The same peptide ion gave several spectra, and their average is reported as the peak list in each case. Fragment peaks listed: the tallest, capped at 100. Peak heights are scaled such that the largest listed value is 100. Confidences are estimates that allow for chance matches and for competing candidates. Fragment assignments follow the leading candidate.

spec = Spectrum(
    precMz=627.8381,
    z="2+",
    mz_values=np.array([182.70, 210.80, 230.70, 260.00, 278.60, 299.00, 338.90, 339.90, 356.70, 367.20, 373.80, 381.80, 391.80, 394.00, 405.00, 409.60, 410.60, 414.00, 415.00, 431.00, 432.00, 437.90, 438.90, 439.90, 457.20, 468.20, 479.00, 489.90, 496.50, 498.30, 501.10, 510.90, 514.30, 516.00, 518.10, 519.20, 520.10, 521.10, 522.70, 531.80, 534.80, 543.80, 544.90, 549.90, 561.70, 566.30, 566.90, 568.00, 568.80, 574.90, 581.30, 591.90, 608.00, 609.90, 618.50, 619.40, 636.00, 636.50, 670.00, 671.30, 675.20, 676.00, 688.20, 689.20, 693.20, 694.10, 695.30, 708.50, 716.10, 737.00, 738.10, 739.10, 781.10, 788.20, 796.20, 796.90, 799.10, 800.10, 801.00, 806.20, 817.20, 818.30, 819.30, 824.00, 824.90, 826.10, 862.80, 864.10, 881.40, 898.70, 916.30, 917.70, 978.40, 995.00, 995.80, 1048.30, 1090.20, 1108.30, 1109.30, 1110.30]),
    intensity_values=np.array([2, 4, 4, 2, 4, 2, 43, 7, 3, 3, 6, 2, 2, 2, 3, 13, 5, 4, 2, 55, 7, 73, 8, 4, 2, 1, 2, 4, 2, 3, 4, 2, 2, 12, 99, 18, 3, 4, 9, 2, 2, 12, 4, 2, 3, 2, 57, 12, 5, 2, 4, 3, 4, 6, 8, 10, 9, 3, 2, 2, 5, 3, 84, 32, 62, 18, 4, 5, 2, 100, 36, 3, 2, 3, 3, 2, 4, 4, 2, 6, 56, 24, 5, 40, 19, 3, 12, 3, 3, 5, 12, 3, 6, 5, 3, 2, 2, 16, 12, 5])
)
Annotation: 210.80 [b2]; 260.00 [y2]; 338.90 [b3]; 414.00 [y4-17]; 431.00 [y4]; 432.00 [y4+i]; 437.90 [b4]; 438.90 [b4+i]; 501.10 [y5-17]; 518.10 [y5]; 519.20 [y5+i]; 522.70 [y10^2]; 566.90 [b5]; 568.00 [b5+i]; 618.50 [prec-18^2]; 619.40 [prec-17^2]; 688.20 [y7]; 689.20 [y7+i]; 737.00 [b7]; 738.10 [b7+i]; 796.20 [a8]; 799.10 [y8-18]; 806.20 [b8-18]; 817.20 [y8]; 818.30 [y8+i]; 864.10 [b9-17]; 916.30 [y9]; 1108.30 [b11]; 1109.30 [b11+i]
Top hit: Q[-17.0265]VQVEGLSGNIK
Conf.: 0.99
PTMs: cyclisation to pyroglutamate on Q1; Elemental formula: C54H91N15O19; Matched intensity: 67%; Protein's organism: Rattus norvegicus

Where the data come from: Sampled organism(s): Rattus norvegicus. MS2 fragmentation method: CID. Fragment masses are of low resolution, good to about 0.5 m/z.